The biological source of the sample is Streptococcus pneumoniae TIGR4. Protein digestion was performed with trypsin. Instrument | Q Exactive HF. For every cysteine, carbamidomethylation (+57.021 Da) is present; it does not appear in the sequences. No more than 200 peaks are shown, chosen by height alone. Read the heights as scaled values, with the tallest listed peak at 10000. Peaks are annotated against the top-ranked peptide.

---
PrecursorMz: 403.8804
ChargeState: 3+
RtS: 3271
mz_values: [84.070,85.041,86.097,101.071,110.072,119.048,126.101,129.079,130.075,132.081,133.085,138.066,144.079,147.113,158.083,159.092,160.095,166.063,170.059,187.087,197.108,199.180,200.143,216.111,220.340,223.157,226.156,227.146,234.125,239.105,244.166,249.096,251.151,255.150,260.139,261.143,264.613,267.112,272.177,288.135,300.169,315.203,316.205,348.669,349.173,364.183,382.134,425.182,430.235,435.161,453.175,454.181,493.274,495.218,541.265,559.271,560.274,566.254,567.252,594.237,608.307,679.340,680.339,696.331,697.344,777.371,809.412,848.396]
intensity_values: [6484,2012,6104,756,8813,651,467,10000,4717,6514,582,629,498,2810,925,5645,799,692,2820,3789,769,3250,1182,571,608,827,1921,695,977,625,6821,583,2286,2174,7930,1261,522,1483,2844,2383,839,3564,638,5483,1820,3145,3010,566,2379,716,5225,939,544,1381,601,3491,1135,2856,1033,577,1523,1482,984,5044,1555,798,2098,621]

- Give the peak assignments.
  y1 147.11
y2 244.17
y3 315.20
y4 430.24
y5 559.27
y6 696.33
y6++ 348.67
y7 809.41
b2 288.14
y2-H2O 226.16
y5-H2O 541.27
a2 260.14
LH-CO internal 223.16
LH internal 251.15
WL-CO internal 272.18
WL internal 300.17
HED internal 382.13
HEDA internal 453.18
LLHE internal 493.27
LHED internal 495.22
immonium L/I 86.10
immonium H 110.07
immonium W 159.09
immonium W M+1 160.10
a2 M+1 261.14
y3 M+1 316.21
y6++ M+1 349.17
HEDA internal M+1 454.18
y5 M+1 560.27

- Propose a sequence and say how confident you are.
  1. TWLLHEDAPK - 99%

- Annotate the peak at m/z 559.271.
  The peak at m/z 559.271 is the ion y5, which here means the last 5 residues (EDAPK), charge 1+.

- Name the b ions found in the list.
  b2.

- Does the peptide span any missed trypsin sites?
  None.